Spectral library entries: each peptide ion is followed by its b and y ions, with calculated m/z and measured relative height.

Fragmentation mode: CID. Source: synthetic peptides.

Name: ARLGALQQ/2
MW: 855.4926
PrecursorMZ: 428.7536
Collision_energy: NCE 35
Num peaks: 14
147.076 31 y1
228.146 15 b2
275.135 14 y2
291.690 2 b6^2
341.230 6 b3
355.719 15 b7^2
388.219 11 y3
398.251 5 b4
459.256 2 y4
469.288 17 b5
516.278 2 y5
582.372 43 b6
629.362 22 y6
710.431 100 b7

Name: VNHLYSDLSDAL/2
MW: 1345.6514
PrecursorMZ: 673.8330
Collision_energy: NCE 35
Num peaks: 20
203.139 3 y2
318.166 2 y3
351.178 2 b3
405.198 5 y4
464.262 4 b4
471.738 3 b8^2
515.254 3 b9^2
518.282 6 y5
572.767 44 b10^2
608.286 100 b11^2
627.325 14 b5
633.309 3 y6
714.357 5 b6
720.341 7 y7
829.384 7 b7
883.404 4 y8
942.468 25 b8
1029.500 11 b9
1144.527 15 b10
1215.564 6 b11

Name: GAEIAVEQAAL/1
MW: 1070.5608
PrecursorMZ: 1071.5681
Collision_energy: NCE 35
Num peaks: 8
442.230 2 b5
531.277 2 y5
541.298 7 b6
630.346 2 y6
670.341 7 b7
798.399 18 b8
869.436 66 b9
940.473 100 b10

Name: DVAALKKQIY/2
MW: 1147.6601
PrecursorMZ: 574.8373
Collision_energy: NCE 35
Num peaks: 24
182.081 5 y1
215.103 37 b2
286.140 40 b3
295.165 13 y2
340.211 2 y5^2
357.177 33 b4
363.729 8 b7^2
396.753 4 y6^2
423.224 3 y3
427.758 4 b8^2
432.271 21 y7^2
467.790 100 y8^2
470.261 59 b5
484.300 46 b9^2
517.324 36 y9^2
551.319 26 y4
598.356 2 b6
679.414 40 y5
726.451 16 b7
792.498 35 y6
854.509 22 b8
863.535 25 y7
934.572 27 y8
967.594 6 b9